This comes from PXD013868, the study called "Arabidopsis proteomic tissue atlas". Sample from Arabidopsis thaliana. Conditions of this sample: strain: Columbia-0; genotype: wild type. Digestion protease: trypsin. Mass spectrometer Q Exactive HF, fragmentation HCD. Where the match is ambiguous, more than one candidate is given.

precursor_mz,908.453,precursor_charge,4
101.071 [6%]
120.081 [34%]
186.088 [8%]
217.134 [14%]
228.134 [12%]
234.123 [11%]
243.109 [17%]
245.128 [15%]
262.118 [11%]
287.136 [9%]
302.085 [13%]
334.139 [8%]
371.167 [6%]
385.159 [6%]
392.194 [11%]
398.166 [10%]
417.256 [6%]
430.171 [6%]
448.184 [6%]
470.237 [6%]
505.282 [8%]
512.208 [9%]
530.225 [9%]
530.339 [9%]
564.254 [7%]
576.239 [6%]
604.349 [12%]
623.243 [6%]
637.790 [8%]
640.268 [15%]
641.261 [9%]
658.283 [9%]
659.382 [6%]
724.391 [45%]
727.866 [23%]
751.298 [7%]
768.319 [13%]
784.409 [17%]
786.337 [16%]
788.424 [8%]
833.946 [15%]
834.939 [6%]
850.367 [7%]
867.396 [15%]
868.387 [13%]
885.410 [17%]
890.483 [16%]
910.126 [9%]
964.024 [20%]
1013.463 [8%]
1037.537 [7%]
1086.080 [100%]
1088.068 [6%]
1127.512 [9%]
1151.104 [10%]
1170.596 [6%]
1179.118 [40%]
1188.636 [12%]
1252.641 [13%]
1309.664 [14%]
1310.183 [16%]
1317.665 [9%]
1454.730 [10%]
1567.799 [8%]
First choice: ETGQNQQVQNFGEPFFLVIHEGETLEEIKNR (0.99)
Mods: none
Calculated monoisotopic mass: 3629.7750 Da
Explained intensity: 85%
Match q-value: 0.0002
Neutral mass: 3629.783 Da
Peaks accounted for: 1086.08: y18(2+), 724.39: y18(3+), 1179.12: y20(2+), 120.08: immonium F, 727.87: y12(2+), 964.02: y16(2+), 243.11: internal QN, 784.41: y13(2+), 885.41: b8, 890.48: y15(2+), 786.34: b7, 867.40: b8-H2O, 640.27: b6-H2O, 245.13: internal PF, 833.95: y14(2+), 1309.66: y22(2+), 217.13: internal PF-CO, 868.39: b8-NH3, 768.32: b7-H2O, 1252.64: y21(2+), 604.35: internal PFFLV, 1188.64: y10, 228.13: internal QV, 234.12: internal NF-CO, 262.12: internal NF, 1454.73: y12, 398.17: b4-H2O, 530.34: y4, 1127.51: b10, 512.21: b5-H2O, 641.26: b6-NH3, 287.14: internal TGQ, 1317.67: y11, 530.23: b5, 658.28: b6, 505.28: internal PFFL, 186.09: internal GQ, 1013.46: b9, 788.42: y6, 334.14: internal FGE, 1567.80: y13, 1037.54: y17(2+), 470.24: internal NQQV, 417.26: y3, 101.07: immonium Q, 448.18: internal NFGE, 371.17: internal QNQ, 1170.60: y10-H2O, 659.38: y5